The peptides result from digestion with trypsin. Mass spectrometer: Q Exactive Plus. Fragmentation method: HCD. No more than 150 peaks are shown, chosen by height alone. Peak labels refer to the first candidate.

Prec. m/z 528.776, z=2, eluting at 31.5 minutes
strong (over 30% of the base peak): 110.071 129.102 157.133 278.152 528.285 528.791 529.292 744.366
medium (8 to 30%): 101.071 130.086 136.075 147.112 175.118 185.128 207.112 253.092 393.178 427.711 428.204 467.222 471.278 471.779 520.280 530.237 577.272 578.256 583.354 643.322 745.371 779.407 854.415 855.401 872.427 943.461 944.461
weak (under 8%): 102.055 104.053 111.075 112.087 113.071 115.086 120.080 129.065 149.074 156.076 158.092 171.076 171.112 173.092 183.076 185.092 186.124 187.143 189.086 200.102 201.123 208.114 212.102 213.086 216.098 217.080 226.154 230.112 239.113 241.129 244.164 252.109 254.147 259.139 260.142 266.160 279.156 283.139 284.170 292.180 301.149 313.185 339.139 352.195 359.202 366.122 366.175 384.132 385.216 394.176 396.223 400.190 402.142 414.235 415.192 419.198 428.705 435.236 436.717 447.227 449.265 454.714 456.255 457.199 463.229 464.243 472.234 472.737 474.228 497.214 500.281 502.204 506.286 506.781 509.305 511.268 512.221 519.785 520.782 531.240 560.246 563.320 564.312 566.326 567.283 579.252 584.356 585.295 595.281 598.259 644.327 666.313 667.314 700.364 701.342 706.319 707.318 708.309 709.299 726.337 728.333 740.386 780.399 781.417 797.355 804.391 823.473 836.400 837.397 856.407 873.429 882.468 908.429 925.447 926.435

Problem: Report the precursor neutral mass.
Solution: Neutral mass: 1055.537 Da; formula: (m/z − 1.00728) × 2.

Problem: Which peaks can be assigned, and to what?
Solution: Q immonium (101.071); M immonium (104.053); H immonium (110.071); H immonium M+1 (111.075); y1-H2O (129.102); y1-NH3 (130.086); y1 (147.112); a2 (157.133); b2 (185.128); int(AQ) (200.102); int(QT-H2O) (212.102); int(QT) (230.112); int(HD) (253.092); y2-H2O (260.142); y2 (278.152); y2 M+1 (279.156); int(AQT-H2O) (283.139); int(AQT) (301.149); b3 (313.185); int(TIH) (352.195); int(IHD) (366.175); int(HDM) (384.132); y3 (393.178); b4-H2O (396.223); b4 (414.235); y7-H2O(2+) (427.711); y7-NH3(2+) (428.204); y7-NH3(2+) M+1 (428.705); y7(2+) (436.717); y8-H2O(2+) (463.229); int(TIHD) (467.222); y8(2+) (472.234); y8(2+) M+1 (472.737); int(IHDM) (497.214); b5-H2O (509.305); y4-H2O (512.221); y5 (643.322); y5 M+1 (644.327); y6 (744.366); y6 M+1 (745.371); b7 (779.407); y7-H2O (854.415); y7-NH3 (855.401); y7-NH3 M+1 (856.407); y7 (872.427); y7 M+1 (873.429); y8-H2O (925.447); y8-NH3 (926.435); y8 (943.461); y8 M+1 (944.461)

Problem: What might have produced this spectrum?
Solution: LAQTIHDMK (highly likely)

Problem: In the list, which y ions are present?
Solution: y1, y2, y3, y5, y6, y7 and y8.